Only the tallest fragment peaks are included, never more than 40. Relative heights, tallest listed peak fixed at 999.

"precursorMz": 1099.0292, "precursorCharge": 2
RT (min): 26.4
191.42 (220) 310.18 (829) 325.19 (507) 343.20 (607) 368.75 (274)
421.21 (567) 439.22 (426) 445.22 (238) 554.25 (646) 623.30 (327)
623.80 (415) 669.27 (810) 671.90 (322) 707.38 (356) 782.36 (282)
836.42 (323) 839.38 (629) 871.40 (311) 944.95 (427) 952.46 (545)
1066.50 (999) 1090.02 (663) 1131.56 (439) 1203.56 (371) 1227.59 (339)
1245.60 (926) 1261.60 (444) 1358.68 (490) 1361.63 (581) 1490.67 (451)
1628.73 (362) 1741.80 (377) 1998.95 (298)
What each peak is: 310.18 y2 +YK, 439.22 y3 +E, 554.25 y4 +D, 669.27 y5 +D, 782.36 y6 +L, 839.38 y7 +G, 952.46 y8 +L, 1066.50 y9 +N, 1203.56 y10 +H, 1361.63 y12 +TG, 1490.67 y13 +E, 1741.80 y15 +NH, 871.40 y15++, 343.20 b4, 707.38 b7 +INH, 836.42 b8 +E, 1131.56 b11 +TGH, 1245.60 b12 +N, 623.30 b12++, 1358.68 b13 +L, 421.21 y3-H2O, 325.19 b4-H2O, 1227.59 b12-H2O, 1090.02 prec-H2O++, 623.80 b12++ isotope
Proposed sequence: IGATINHETGHNLGLDDEYK - 0.99
Precursor mass error: -0.4 ppm | Matched intensity: 84% | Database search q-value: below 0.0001 | Source protein: YD repeat protein (Fjoh_0606, A5FMC0) | Stretches of unproven order: I1-T4, N6-H7, T9-G10, Y19-K20

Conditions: The sample was sourced from Flavobacterium johnsoniae UW101. Sample conditions: strain: UW101; extract: SDS-PAGE gel bands, trypsin digest. Digestion of the proteins employed trypsin. The mass spectrometer used for acquisition was Orbitrap Fusion Lumos.